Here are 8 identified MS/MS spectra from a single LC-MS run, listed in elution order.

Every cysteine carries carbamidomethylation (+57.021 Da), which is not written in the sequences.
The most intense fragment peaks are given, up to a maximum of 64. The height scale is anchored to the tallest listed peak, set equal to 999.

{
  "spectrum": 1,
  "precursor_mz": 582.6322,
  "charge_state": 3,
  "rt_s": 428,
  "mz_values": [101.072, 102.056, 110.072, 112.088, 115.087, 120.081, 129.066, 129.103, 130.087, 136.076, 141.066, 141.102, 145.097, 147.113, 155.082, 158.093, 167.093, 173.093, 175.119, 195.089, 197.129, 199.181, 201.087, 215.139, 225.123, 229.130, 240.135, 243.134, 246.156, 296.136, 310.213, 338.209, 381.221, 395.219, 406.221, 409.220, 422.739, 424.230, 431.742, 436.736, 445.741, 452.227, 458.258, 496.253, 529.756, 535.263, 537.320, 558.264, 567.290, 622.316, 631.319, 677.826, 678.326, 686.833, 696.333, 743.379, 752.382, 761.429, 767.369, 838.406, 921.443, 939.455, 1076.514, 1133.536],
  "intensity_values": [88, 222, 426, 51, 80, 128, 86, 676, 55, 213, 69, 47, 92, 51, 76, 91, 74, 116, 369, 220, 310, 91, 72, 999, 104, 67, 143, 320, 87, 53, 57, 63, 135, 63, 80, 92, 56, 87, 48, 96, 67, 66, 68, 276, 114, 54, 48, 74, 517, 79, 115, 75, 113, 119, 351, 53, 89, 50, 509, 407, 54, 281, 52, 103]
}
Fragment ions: [(175.12, "y1 +R"), (246.16, "y2 +A"), (409.22, "y3 +Y"), (496.25, "y4 +S"), (567.29, "y5 +A"), (696.33, "y6 +E"), (767.37, "y7 +A"), (838.41, "y8 +A"), (939.46, "y9 +T"), (1076.51, "y10 +H"), (1133.54, "y11 +G"), (631.32, "y12++ +K"), (752.38, "y14++ +IE"), (243.13, "b2 +EL"), (158.09, "y1-NH3"), (229.13, "y2-NH3"), (678.33, "y6-H2O"), (921.44, "y9-H2O"), (529.76, "y10-H2O++"), (558.26, "y11-H2O++"), (622.32, "y12-H2O++"), (686.83, "y13-H2O++"), (743.38, "y14-H2O++"), (225.12, "b2-H2O"), (338.21, "b3-H2O"), (395.22, "b7-H2O++"), (445.74, "b8-H2O++"), (102.06, "a1"), (215.14, "a2"), (145.10, "int(TA-CO)"), (155.08, "int(TA-H2O)"), (167.09, "int(GH-CO)"), (173.09, "int(TA)"), (195.09, "int(GH)"), (201.09, "int(AE)"), (296.14, "int(GHT)"), (424.23, "int(KGHT)"), (452.23, "int(EKGH)"), (110.07, "imm. H"), (112.09, "imm. R-NH3"), (136.08, "imm. Y")]
Match: ELIEKGHTAAEASYAR
Estimated confidence: 0.99
Measured neutral mass: 1744.875 Da

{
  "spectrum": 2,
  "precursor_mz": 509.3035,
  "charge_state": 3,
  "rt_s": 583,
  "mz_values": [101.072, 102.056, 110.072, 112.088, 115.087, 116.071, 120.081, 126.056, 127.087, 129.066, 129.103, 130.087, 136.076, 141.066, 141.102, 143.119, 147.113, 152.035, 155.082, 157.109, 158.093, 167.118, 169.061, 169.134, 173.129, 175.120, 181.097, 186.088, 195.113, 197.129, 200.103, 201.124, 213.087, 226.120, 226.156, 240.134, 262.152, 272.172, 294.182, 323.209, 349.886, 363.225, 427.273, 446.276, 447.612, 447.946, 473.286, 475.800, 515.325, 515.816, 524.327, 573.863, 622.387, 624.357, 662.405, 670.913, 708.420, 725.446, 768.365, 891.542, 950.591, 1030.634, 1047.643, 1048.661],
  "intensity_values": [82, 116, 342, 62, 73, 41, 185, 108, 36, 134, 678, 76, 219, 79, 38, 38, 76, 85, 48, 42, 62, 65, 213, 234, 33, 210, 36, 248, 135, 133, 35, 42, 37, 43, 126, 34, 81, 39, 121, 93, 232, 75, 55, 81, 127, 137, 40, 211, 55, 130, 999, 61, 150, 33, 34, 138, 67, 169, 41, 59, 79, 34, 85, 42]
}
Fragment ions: [(175.12, "y1 +R"), (272.17, "y2 +P"), (725.45, "y6"), (363.23, "y6++"), (427.27, "y7++ +K"), (950.59, "y8 +P"), (475.80, "y8++"), (1047.64, "y9 +P"), (524.33, "y9++"), (573.86, "y10++ +V"), (622.39, "y11++ +P"), (670.91, "y12++ +P"), (447.61, "y12+++"), (186.09, "b2 +GQ"), (157.11, "y1-H2O"), (708.42, "y6-NH3"), (515.33, "y9-H2O++"), (515.82, "y9-NH3++"), (662.41, "y12-NH3++"), (169.06, "b2-NH3"), (158.09, "a2"), (167.12, "int(PP-CO)"), (169.13, "int(PV-CO)"), (173.13, "int(SI-CO)"), (195.11, "int(PP)"), (197.13, "int(PV)"), (201.12, "int(SI)"), (226.12, "int(QP)"), (226.16, "int(PK)"), (294.18, "int(PPV)"), (323.21, "int(PPK)"), (101.07, "imm. Q"), (112.09, "imm. R-NH3"), (447.95, "y12+++ M+1")]
Match: GQPPVPPKPSIRPR
Estimated confidence: 0.99
Measured neutral mass: 1524.889 Da

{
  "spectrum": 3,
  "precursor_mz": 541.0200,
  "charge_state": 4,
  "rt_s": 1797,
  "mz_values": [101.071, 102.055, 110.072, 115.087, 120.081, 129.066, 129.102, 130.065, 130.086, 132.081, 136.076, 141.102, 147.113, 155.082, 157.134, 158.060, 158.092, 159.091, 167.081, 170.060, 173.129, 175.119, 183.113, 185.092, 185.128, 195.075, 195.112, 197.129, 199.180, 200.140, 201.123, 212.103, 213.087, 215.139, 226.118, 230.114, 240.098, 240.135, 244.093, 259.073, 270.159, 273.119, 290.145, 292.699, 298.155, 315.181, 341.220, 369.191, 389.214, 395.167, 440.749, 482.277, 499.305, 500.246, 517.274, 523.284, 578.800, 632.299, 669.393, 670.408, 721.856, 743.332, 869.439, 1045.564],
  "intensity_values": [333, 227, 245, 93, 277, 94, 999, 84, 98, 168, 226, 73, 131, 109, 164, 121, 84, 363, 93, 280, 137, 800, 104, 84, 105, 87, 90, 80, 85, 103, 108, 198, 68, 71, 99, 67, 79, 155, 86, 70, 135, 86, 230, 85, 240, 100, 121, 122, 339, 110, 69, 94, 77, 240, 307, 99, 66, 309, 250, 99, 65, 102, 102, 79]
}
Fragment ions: [(175.12, "y1 +R"), (290.15, "y2 +D"), (389.21, "y3 +V"), (195.11, "y3++"), (517.27, "y4 +Q"), (632.30, "y5 +D"), (315.18, "b2 +WK"), (158.09, "b2++"), (499.31, "b4 +AL"), (273.12, "y2-NH3"), (500.25, "y4-NH3"), (743.33, "y6-NH3"), (298.16, "b2-NH3"), (369.19, "b3-NH3"), (482.28, "b4-NH3"), (101.07, "imm. Q"), (102.06, "imm. E"), (159.09, "imm. W")]
Match: WKALIEM[Oxidation]EKQQQDQVDR
Estimated confidence: 0.90
Measured neutral mass: 2160.051 Da

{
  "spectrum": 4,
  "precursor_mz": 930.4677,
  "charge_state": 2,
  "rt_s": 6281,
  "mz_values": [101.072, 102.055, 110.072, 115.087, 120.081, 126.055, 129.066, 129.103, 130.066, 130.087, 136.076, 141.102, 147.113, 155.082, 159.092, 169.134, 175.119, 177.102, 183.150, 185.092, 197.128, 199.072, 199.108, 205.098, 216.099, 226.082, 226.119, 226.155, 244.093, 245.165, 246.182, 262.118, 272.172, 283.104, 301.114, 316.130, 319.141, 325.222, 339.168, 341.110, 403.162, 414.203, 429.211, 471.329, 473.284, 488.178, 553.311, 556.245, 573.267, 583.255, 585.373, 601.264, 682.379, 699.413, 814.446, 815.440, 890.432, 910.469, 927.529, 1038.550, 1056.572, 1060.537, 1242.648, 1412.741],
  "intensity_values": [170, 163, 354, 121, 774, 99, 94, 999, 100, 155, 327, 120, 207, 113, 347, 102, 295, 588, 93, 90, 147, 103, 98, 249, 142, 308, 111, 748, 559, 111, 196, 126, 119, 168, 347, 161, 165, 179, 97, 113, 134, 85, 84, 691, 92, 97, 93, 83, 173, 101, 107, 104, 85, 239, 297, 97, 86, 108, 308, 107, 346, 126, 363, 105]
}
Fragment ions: [(147.11, "y1 +K"), (246.18, "y2 +V"), (471.33, "y4 +PK"), (585.37, "y5 +N"), (699.41, "y6 +N"), (814.45, "y7 +D"), (927.53, "y8 +I"), (1056.57, "y9 +E"), (1242.65, "y10 +W"), (205.10, "b2 +GF"), (319.14, "b3 +N"), (129.10, "y1-H2O"), (130.09, "y1-NH3"), (488.18, "b5-NH3"), (601.26, "b6-NH3"), (177.10, "a2"), (216.10, "int(NE-CO)"), (226.08, "int(NE-H2O)"), (226.16, "int(PK)"), (244.09, "int(NE)"), (262.12, "int(FN)"), (283.10, "int(NEG-H2O)"), (301.11, "int(NEG)"), (316.13, "int(WE)"), (325.22, "int(PKV)"), (429.21, "int(LWE)"), (102.06, "imm. E"), (120.08, "imm. F"), (159.09, "imm. W")]
Match: GFNEGLWEIDNNPKVK
Estimated confidence: 0.99
Measured neutral mass: 1858.921 Da

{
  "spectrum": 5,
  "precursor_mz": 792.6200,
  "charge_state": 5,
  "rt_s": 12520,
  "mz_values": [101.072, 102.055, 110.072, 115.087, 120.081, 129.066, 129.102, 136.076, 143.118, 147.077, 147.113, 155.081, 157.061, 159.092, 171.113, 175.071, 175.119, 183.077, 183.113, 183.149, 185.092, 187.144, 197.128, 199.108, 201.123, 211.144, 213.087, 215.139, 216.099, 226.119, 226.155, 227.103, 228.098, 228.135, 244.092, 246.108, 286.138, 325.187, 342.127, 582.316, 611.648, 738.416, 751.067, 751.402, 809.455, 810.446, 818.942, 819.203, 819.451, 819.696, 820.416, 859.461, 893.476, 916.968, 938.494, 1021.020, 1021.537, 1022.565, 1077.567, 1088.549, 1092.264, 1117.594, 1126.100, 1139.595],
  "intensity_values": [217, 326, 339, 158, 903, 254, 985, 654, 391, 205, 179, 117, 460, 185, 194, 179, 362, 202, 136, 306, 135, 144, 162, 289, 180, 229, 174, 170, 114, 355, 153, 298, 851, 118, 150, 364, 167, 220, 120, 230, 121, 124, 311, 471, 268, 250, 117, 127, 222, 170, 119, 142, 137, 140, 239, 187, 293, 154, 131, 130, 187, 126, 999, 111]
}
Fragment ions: [(175.12, "y1 +R"), (738.42, "y6"), (809.46, "y7 +A"), (938.49, "y8 +E"), (582.32, "y10++ +PK"), (1021.02, "y17++"), (1077.57, "y18++ +L"), (1126.10, "y19++ +P"), (751.07, "y19+++"), (175.07, "b2 +SS"), (246.11, "b3 +A"), (1117.59, "y19-NH3++"), (157.06, "b2-H2O"), (228.10, "b3-H2O"), (147.08, "a2"), (286.14, "int(AVD)"), (325.19, "int(PQV)"), (342.13, "int(DPE)"), (101.07, "imm. Q"), (102.06, "imm. E"), (120.08, "imm. F"), (136.08, "imm. Y"), (751.40, "y19+++ M+1")]
Match: SSAVDPEPQVKLEDVLPLAFTRLCEPKEASYSLIR at M+1
Estimated confidence: 0.90
Measured neutral mass: 3958.064 Da (M+1 peak)

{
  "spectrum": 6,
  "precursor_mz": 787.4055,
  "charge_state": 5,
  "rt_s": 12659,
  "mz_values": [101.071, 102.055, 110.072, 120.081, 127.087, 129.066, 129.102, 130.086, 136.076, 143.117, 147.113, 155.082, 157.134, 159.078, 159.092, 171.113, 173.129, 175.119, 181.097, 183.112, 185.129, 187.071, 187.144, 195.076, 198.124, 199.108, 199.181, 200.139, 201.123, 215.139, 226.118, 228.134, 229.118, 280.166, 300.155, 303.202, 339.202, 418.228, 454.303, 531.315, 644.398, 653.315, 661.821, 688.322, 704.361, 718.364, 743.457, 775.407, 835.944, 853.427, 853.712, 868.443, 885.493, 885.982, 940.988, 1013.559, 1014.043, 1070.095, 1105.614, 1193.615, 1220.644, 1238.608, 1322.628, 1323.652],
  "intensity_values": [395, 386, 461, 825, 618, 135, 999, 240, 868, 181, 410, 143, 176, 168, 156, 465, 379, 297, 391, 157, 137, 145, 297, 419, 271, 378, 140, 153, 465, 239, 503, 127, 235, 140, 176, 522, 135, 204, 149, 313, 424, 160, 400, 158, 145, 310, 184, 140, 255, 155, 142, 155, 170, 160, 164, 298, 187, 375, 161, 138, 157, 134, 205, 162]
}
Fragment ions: [(147.11, "y1 +K"), (303.20, "y3 +GV"), (418.23, "y4 +D"), (531.32, "y5 +L"), (644.40, "y6 +I"), (743.46, "y7 +V"), (1105.61, "y10 +AYQ"), (1220.64, "y11 +D"), (835.94, "y15++"), (885.49, "y16++ +V"), (1014.04, "y18++ +EQ"), (199.11, "b2 +PT"), (1322.63, "b11"), (661.82, "b11++"), (718.36, "b12++ +I"), (129.10, "y1-H2O"), (130.09, "y1-NH3"), (940.99, "y17-NH3++"), (181.10, "b2-H2O"), (280.17, "b3-H2O"), (653.32, "b11-NH3++"), (171.11, "a2"), (300.16, "int(LAD)"), (454.30, "int(QVIL)"), (101.07, "imm. Q"), (102.06, "imm. E"), (110.07, "imm. H"), (136.08, "imm. Y")]
Match: PTVEELYRNYGILADATEQVGQHKDAYQVILDGVK
Estimated confidence: 0.90
Measured neutral mass: 3931.991 Da

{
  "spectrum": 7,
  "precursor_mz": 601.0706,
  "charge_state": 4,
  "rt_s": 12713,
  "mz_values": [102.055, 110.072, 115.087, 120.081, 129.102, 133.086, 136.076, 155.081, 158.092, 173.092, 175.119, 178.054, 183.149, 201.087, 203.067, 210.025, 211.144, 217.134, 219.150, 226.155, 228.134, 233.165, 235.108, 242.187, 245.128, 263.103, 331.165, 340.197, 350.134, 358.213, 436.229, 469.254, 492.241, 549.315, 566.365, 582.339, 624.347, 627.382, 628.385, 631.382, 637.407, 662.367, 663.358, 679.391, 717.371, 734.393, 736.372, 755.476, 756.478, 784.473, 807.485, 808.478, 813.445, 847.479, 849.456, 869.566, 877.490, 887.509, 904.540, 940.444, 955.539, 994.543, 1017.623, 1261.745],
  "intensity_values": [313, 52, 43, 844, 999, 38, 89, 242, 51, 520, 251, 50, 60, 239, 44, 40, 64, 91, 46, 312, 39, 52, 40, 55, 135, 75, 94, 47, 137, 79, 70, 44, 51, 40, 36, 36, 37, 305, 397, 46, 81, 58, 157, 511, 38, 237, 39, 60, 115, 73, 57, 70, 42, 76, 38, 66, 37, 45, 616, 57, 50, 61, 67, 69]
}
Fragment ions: [(175.12, "y1 +R"), (469.25, "y3 +FF"), (582.34, "y4 +L"), (679.39, "y5 +P"), (340.20, "y5++"), (807.49, "y6 +K"), (904.54, "y7 +P"), (1017.62, "y8 +L"), (1261.75, "y10 +PF"), (631.38, "y10++"), (734.39, "y18+++"), (201.09, "b2 +AE"), (158.09, "y1-NH3"), (662.37, "y5-NH3"), (887.51, "y7-NH3"), (173.09, "a2"), (183.15, "int(LP-CO)"), (203.07, "int(SD)"), (211.14, "int(LP)"), (217.13, "int(PF-CO)"), (226.16, "int(PK)"), (235.11, "int(DF-CO)"), (245.13, "int(PF)"), (263.10, "int(DF)"), (350.13, "int(SDF)"), (358.21, "int(PFL)"), (492.24, "int(KFDT)"), (102.06, "imm. E"), (120.08, "imm. F")]
Match: AESDFVKFDTPFLPKPLFFR
Estimated confidence: 0.90
Measured neutral mass: 2400.253 Da

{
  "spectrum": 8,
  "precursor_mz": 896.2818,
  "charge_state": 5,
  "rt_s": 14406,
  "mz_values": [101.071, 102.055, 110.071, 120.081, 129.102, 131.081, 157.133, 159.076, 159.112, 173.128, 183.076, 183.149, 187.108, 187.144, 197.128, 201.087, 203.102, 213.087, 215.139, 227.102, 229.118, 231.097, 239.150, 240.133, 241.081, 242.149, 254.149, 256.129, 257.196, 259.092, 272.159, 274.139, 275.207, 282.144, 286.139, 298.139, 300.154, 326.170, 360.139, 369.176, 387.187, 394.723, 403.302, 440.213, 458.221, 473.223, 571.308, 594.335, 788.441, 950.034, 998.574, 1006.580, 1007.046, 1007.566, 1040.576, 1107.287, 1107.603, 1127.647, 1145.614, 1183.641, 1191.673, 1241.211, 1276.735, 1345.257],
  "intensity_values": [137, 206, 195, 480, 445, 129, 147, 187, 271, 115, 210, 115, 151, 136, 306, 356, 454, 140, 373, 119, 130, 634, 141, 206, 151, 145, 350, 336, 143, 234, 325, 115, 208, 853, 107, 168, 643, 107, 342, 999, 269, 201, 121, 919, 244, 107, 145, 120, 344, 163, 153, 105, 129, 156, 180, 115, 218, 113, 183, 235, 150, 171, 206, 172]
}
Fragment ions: [(275.21, "y2 +KK"), (403.30, "y3 +K"), (950.03, "y15++"), (1006.58, "y16++ +I"), (1191.67, "y19++ +EIQ"), (1241.21, "y20++ +V"), (1276.74, "y21++ +A"), (1345.26, "y22++ +H"), (1040.58, "y26+++"), (1107.29, "y28+++ +SI"), (1145.61, "y29+++ +D"), (201.09, "b2 +[Acetyl]-AS"), (300.15, "b3 +V"), (387.19, "b4 +S"), (458.22, "b5 +A"), (571.31, "b6 +L"), (129.10, "y1-H2O"), (257.20, "y2-H2O"), (183.08, "b2-H2O"), (282.14, "b3-H2O"), (369.18, "b4-H2O"), (440.21, "b5-H2O"), (272.16, "a3"), (131.08, "int(SA-CO)"), (159.08, "int(SA)"), (159.11, "int(SV-CO)"), (187.11, "int(SV)"), (187.14, "int(LT-CO)"), (197.13, "int(LT-H2O)"), (203.10, "int(TE-CO)"), (213.09, "int(TE-H2O)"), (215.14, "int(LT)"), (229.12, "int(LD)"), (231.10, "int(TE)"), (241.08, "int(EE-H2O)"), (242.15, "int(IQ)"), (256.13, "int(SVS-H2O)"), (259.09, "int(EE)"), (274.14, "int(SVS)"), (360.14, "int(TEE)"), (473.22, "int(LTEE)"), (101.07, "imm. Q"), (102.06, "imm. E"), (110.07, "imm. H")]
Match: [Acetyl]-ASVSALTEELDSITSELHAVEIQIQELTERQQELIQKKK
Estimated confidence: 0.90
Measured neutral mass: 4476.373 Da

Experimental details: Sample organism: Homo sapiens. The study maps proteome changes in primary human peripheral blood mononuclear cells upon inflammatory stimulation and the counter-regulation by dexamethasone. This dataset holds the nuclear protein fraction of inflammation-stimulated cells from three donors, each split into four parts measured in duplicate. The sample: material: peripheral blood mononuclear cells; treatment: inflammatory stimulation; extract: nuclear proteins; method: Q Exactive LC-MS/MS. enzyme=trypsin. The fragmentation method was HCD.